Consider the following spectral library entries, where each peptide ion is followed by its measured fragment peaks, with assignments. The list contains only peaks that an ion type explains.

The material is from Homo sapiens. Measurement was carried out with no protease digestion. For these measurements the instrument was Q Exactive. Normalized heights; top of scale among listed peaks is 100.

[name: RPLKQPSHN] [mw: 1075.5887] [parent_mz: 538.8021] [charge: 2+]
# m/z (Th)	height [%]	label
84.082	9	immonium K-NH3
110.072	28	immonium H
112.087	6	immonium R-NH3
253.093	7	y2-NH3+
270.120	24	y2+
454.205	17	y4+
463.771	14	b8-H2O++
464.264	7	b8-NH3++
495.342	10	b4+
529.797	5	prec-H2O++
565.238	5	y5-NH3+
595.405	6	a5+
623.399	28	b5+
779.486	12	a7+
789.473	22	b7-H2O+
807.485	17	b7+
920.490	6	y8+
1076.598	100	prec+
Conf.: confident

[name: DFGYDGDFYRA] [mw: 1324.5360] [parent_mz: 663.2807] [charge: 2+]
# m/z (Th)	height [%]	label
120.082	38	immonium F
136.077	34	immonium Y
193.099	15	int. GY-CO
221.094	5	int. GY
235.109	100	a2+
246.158	4	y2+
263.105	30	b2+
288.085	3	int. DGD
320.127	19	b3+
336.122	2	int. GYD
392.197	3	y3-NH3+
409.223	5	y3+
556.293	37	y4+
671.319	6	y5+
728.342	59	y6+
843.370	57	y7+
1006.434	17	y8+
1063.457	66	y9+
Conf.: confident